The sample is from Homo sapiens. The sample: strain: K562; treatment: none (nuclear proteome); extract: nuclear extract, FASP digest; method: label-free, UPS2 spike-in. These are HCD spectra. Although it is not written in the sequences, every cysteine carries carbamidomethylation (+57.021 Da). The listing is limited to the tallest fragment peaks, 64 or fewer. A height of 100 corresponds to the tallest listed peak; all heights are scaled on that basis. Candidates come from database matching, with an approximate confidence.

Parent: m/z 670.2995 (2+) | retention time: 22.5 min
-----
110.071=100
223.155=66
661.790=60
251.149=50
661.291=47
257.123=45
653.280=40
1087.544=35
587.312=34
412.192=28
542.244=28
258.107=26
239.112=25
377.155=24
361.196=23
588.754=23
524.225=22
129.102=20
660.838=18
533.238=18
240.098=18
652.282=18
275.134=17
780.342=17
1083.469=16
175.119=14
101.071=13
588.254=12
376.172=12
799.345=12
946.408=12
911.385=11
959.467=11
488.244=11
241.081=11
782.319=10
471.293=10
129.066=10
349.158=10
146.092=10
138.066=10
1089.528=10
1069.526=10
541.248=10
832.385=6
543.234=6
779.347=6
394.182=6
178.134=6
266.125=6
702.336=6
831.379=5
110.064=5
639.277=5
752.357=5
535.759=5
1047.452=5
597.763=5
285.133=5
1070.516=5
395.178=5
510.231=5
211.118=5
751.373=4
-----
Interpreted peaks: 101.071 [a1] | 110.071 [imm H] | 129.066 [y1-H2O] | 239.112 [b2-H2O] | 240.098 [b2-NH3] | 257.123 [b2] | 258.107 [y2-NH3] | 266.125 [QH internal] | 275.134 [y2] | 285.133 [HF internal] | 376.172 [b3-H2O] | 377.155 [b3-NH3] | 394.182 [b3] | 412.192 [y3] | 524.225 [b4-NH3] | 533.238 [b8++] | 541.248 [b4] | 542.244 [y8++] | 543.234 [y4] | 588.254 [b9-H2O++] | 588.754 [b9-NH3++] | 597.763 [y9-NH3++] | 652.282 [b5-NH3] | 661.291 [prec-H2O++] | 661.790 [prec-NH3++] | 779.347 [b6-H2O] | 780.342 [b6-NH3] | 782.319 [y6-NH3] | 799.345 [y6] | 911.385 [b7-NH3] | 946.408 [y7] | 1047.452 [b8-H2O] | 1083.469 [y8]
Peptide call: QQHFQQMHQQ
Confidence in the match: very strong
Close rivals: none
Molecular formula: C56H82N20O17S
Monoisotopic mass: 1338.5888 Da
Share of listed intensity explained: 60%
Bonds covered: 6 of 9
Taxon: Homo sapiens
Precursor neutral mass: 1338.584 Da